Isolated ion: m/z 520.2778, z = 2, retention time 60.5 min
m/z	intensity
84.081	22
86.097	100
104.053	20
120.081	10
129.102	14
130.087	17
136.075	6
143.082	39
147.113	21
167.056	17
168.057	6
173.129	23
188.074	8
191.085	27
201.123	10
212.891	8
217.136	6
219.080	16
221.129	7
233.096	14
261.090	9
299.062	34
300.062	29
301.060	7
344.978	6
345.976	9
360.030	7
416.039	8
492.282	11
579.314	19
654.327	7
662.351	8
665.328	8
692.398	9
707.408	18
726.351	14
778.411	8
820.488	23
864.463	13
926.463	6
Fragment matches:
- y1, 147.11
- y4, 492.28
- y5, 579.31
- y6, 726.35
- y8, 926.46
- b2, 201.12
- y1-H2O, 129.10
- y1-NH3, 130.09
- y6-CH4SO, 662.35
- a2, 173.13
- Imm-K-NH3, 84.08
- Imm-L/I, 86.10
- Imm-M, 104.05
- Imm-F, 120.08
Peptide call: LSIM(ox)SPFTK (0.99)
Chemical formula: C47H78N10O14S
Calculated monoisotopic mass: 1038.5420 Da
Precursor mass error: -0.9 ppm
Matched intensity: 46%
Bonds covered: 6 of 8
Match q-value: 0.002
Species: Dreissena polymorpha
Neutral mass: 1038.541 Da
Stretches of unproven order: P6-T8

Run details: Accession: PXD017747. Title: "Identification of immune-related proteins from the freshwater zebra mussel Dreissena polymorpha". Sample source (organism): Dreissena polymorpha. Digested with trypsin. Instrument = Q Exactive HF.